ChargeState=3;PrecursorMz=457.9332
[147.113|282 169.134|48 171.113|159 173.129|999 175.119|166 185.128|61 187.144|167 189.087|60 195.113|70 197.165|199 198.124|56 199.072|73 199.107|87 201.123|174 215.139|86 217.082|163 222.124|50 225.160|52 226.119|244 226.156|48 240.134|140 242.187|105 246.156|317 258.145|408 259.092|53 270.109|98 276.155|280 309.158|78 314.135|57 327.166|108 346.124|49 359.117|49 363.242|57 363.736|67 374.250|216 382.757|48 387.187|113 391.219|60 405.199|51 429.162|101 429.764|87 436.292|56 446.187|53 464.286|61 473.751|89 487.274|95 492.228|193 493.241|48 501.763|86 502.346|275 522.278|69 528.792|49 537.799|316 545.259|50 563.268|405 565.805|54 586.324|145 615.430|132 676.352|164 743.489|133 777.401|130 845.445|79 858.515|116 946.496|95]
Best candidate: KIKPQTLASEEK
ID confidence: 99%
Intensity explained: 31% | Cleavages seen: 9 of 11 | Order not fixed by the main ion series: K1-I2, P4-Q5
Peak assignments:
y1 147.113
y2 276.155
y3 405.199
y4 492.228
y5 563.268
y6 676.352
y7 777.401
y9²⁺ 501.763
y10²⁺ 565.805
b2 242.187
y2-H2O 258.145
y3-H2O 387.187
y5-H2O 545.259
y9-NH3²⁺ 493.241
b2-NH3 225.160
internal PQT-H2O 309.158
internal PQT 327.166
internal SEE 346.124

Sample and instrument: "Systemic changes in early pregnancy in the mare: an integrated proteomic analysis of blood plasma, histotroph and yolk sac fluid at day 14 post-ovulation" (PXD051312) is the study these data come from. Derived from Equus caballus. Protein cleavage by trypsin. Frag. method: HCD.